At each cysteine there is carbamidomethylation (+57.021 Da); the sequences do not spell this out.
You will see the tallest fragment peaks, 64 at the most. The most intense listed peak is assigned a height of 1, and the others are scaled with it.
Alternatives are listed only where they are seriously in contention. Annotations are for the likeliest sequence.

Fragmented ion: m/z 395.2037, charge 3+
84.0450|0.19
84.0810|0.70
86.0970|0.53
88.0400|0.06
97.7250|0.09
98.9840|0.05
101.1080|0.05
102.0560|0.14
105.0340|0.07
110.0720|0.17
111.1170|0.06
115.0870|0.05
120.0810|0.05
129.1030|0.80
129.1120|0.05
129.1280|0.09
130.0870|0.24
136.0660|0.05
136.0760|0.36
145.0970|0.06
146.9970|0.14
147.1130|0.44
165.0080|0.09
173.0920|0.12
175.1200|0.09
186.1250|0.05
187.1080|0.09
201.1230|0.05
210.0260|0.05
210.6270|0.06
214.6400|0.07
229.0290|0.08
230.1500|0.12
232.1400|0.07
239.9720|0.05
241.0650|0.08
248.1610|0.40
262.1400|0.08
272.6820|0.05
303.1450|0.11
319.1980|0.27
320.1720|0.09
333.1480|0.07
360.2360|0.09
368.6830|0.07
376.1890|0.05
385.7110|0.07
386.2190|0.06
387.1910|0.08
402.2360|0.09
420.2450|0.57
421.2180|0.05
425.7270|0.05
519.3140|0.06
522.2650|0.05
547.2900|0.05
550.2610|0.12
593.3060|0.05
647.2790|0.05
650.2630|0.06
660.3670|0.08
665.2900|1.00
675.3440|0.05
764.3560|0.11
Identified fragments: [(147.1130, "y_1"), (248.1610, "y_2"), (319.1980, "y_3"), (420.2450, "y_4"), (210.6270, "y_4^2"), (519.3140, "y_5"), (320.1720, "b_2"), (421.2180, "b_3"), (550.2610, "b_4"), (665.2900, "b_5"), (333.1480, "b_5^2"), (764.3560, "b_6"), (129.1030, "y_1-H2O"), (130.0870, "y_1-NH3"), (230.1500, "y_2-H2O"), (402.2360, "y_4-H2O"), (303.1450, "b_2-NH3"), (647.2790, "b_5-H2O"), (522.2650, "a_4"), (145.0970, "internal TA-CO"), (173.0920, "internal TA"), (201.1230, "internal VT"), (387.1910, "internal DVTA"), (84.0450, "imm(E-H2O)"), (84.0810, "imm(K-NH3)"), (88.0400, "imm(D)"), (101.1080, "imm(K)"), (102.0560, "imm(E)"), (129.1120, "imm(R)"), (136.0760, "imm(Y)")]
Possible peptides:
1) YRTEDVTATK (0.99)
Modifications: none
Formula: C50H82N14O19
Share of listed intensity explained: 69%
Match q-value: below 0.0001
Observed mass: 1182.589 Da
Order not fixed by the main ion series: Y1-R2

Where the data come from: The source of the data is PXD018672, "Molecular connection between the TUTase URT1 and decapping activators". The analysed material came from Arabidopsis thaliana. Arabidopsis plants expressing tagged URT1 or a mutant form (m1URT1) were used for immunoprecipitation with formaldehyde crosslinking, followed by LC-MS/MS to find URT1 interacting proteins. Tagged-URT1 pull-downs were compared with control pull-downs from Col-0 or GFP-only plants. Proteins were digested with trypsin.